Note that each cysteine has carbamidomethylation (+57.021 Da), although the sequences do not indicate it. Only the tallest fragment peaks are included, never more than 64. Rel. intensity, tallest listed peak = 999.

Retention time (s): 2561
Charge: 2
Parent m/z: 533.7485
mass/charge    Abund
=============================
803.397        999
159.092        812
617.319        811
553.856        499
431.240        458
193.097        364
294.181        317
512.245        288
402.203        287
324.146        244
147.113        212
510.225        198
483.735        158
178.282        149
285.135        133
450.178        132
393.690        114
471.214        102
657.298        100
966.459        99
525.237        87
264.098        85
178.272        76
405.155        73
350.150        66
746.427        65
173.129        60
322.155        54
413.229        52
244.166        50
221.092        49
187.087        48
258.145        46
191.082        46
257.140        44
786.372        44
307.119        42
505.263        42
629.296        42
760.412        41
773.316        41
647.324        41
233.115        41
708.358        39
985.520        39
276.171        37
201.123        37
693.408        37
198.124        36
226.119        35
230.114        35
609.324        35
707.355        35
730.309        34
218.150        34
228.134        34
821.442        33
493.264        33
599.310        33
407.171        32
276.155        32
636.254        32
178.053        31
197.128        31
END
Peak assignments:
147.11 → y1
294.18 → y2
431.24 → y3
617.32 → y4
803.40 → y5
402.20 → y5++
966.46 → y6
483.74 → y6++
264.10 → b2
450.18 → b3
636.25 → b4
773.32 → b5
276.17 → y2-H2O
413.23 → y3-H2O
599.31 → y4-H2O
786.37 → y5-NH3
393.69 → y5-NH3++
525.24 → p-NH3++
257.14 → int HF-CO
285.14 → int HF
322.16 → int YW-CO
324.15 → int WH
350.15 → int YW
471.21 → int WHF
510.23 → int WWH
657.30 → int WWHF
159.09 → Imm-W
Peptide call: [+43.0058]-GYWWHFK (prob. 0.90)
Elemental formula: C55H63N13O10
Precursor mass error: +0.3 ppm
Explained intensity: 68%
Cleavages seen: 6 of 6
Precursor neutral mass: 1065.482 Da
Order not fixed by the main ion series: none

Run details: Species in the dataset: Homo sapiens and Mus musculus. The proteins underwent trypsin digestion. Fragmentation by HCD; spectra measured on Orbitrap Fusion Lumos.